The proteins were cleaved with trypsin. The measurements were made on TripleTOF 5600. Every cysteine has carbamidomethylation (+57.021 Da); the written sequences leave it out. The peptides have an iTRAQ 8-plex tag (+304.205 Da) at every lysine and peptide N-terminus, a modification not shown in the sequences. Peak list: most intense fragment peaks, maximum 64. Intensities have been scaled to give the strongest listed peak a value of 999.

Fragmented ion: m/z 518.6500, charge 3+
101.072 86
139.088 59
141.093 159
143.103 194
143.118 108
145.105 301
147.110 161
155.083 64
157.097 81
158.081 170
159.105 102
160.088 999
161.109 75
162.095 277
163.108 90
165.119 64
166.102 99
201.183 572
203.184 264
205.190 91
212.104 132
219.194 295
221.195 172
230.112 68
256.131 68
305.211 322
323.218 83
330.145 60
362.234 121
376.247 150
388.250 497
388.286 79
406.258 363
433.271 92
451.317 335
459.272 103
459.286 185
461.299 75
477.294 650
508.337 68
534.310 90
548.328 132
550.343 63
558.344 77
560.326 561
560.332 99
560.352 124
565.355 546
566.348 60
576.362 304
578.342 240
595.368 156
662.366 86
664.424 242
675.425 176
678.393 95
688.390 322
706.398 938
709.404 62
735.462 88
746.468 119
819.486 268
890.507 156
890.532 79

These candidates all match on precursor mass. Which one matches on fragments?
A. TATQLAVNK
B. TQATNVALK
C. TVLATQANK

The peptide is TATQLAVNK (A).

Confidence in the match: 99%
Fragment ions: 305.211 [tag ion]; 406.258 [b1]; 451.317 [y1]; 459.286 [b2-H2O]; 477.294 [b2]; 548.328 [y2-NH3]; 550.343 [a3]; 560.332 [b3-H2O]; 565.355 [y2]; 578.342 [b3]; 664.424 [y3]; 688.390 [b4-H2O]; 706.398 [b4]; 735.462 [y4]; 819.486 [b5]; 890.532 [b6]